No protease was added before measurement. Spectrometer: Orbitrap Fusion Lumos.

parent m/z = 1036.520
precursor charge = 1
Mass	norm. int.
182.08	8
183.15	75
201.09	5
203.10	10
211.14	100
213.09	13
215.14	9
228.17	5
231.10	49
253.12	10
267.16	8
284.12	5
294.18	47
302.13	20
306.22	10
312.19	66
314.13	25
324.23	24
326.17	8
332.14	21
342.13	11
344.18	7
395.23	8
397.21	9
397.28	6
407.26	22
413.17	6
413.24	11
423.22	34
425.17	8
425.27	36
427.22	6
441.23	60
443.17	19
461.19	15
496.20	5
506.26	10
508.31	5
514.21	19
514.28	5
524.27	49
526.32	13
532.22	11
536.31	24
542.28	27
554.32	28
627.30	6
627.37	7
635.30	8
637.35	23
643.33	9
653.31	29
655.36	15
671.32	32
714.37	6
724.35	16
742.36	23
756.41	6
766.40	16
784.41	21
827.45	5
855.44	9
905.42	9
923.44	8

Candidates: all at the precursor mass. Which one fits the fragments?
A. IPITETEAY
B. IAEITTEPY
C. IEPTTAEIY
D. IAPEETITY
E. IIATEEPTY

IPITETEAY, choice A. A count of matched b and y ions gives 10 for A, 3 for B, 6 for C, 3 for D and 3 for E.

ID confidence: confident, 99%
Labelled peaks: 182.08 y1, 253.12 y2, 923.44 y8, 211.14 b2, 324.23 b3, 425.27 b4, 554.32 b5, 655.36 b6, 784.41 b7, 855.44 b8, 905.42 y8-H2O, 407.26 b4-H2O, 536.31 b5-H2O, 637.35 b6-H2O, 766.40 b7-H2O, 183.15 a2, 397.28 a4, 526.32 a5, 627.37 a6, 756.41 a7, 827.45 a8, 284.12 int(TEA-H2O), 294.18 int(PIT-H2O), 302.13 int(TEA), 312.19 int(PIT), 314.13 int(TET-H2O), 326.17 int(ITE-H2O), 332.14 int(TET), 344.18 int(ITE), 441.23 int(PITE), 461.19 int(TETE), 542.28 int(PITET), 671.32 int(PITETE)